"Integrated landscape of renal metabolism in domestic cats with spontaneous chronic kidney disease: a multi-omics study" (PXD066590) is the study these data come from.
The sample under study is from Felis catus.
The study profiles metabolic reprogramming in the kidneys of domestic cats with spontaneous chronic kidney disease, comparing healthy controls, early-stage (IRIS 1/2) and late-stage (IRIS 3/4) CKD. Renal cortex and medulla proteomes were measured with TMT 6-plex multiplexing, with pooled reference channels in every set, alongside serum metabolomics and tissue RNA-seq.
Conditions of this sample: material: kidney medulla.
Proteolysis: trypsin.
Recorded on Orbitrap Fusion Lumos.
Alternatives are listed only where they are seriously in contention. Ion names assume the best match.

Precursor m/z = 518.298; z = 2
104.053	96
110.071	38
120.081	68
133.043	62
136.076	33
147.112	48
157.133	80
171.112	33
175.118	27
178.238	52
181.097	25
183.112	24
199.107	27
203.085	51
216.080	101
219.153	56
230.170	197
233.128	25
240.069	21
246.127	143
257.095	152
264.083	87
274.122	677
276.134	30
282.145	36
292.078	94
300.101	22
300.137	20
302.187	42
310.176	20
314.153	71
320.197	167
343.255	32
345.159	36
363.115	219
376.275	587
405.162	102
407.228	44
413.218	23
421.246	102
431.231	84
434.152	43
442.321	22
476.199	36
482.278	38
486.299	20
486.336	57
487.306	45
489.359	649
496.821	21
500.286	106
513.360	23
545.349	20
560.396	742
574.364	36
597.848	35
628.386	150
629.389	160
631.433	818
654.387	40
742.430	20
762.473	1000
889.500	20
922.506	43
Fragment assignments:
m/z 376.28: y1 +K[+229.1629]
m/z 489.36: y2 +L
m/z 560.40: y3 +A
m/z 631.43: y4 +A
m/z 762.47: y5 +M
m/z 922.51: y6 +C[+57.0215]
m/z 274.12: b2 +LC[+57.0215]
m/z 405.16: b3 +M
m/z 476.20: b4 +A
m/z 246.13: a2
m/z 203.09: MA internal
m/z 264.08: C[+57.0215]M-CO internal
m/z 292.08: C[+57.0215]M internal
m/z 363.12: C[+57.0215]MA internal
m/z 434.15: C[+57.0215]MAA internal
m/z 104.05: imm. M
m/z 133.04: imm. C(cam)
m/z 230.17: cleaved tag
Interpretation: LC[+57.0215]MAALK[+229.1629] (very high)
Mods: carbamidomethylation on C2 and a TMT 6/10/11-plex tag on K7; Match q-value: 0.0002; Precursor neutral mass: 1034.581 Da